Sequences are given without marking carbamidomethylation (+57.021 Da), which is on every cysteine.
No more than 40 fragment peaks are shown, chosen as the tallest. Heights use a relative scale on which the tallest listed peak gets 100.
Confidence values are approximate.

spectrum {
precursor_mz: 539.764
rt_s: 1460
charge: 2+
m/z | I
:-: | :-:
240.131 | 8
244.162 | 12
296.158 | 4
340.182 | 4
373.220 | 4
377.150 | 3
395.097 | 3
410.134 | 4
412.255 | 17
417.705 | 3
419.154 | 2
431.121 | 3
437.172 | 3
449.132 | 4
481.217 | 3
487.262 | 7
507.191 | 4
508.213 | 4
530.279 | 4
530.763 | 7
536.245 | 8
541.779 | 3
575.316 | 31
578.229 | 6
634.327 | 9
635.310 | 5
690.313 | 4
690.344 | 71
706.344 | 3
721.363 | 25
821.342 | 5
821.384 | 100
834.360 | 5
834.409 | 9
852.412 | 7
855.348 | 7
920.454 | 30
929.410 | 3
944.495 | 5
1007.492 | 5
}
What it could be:
* ASVMDYPAPK [99%]
Modified residues: none | Matched intensity: 65% | Backbone bonds with an ion: 7 of 9 | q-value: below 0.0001 | Species: Caulobacter vibrioides | Measured neutral mass: 1077.513 Da | Residues the ladder does not order: P7-A8, P9-K10
Identified fragments: [(240.131, "b3-H2O"), (244.162, "y2"), (410.134, "int(MDY)"), (412.255, "y4"), (507.191, "int(MDYP)"), (530.763, "prec-H2O++"), (575.316, "y5"), (690.344, "y6"), (821.384, "y7"), (920.454, "y8"), (1007.492, "y9")]

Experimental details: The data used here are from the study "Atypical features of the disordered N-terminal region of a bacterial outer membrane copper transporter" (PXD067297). Material from Caulobacter vibrioides NA1000 was analysed. Experimental condition: strain: NA1000; medium: PYE. Protease used: trypsin. Analysis was carried out on timsTOF Pro.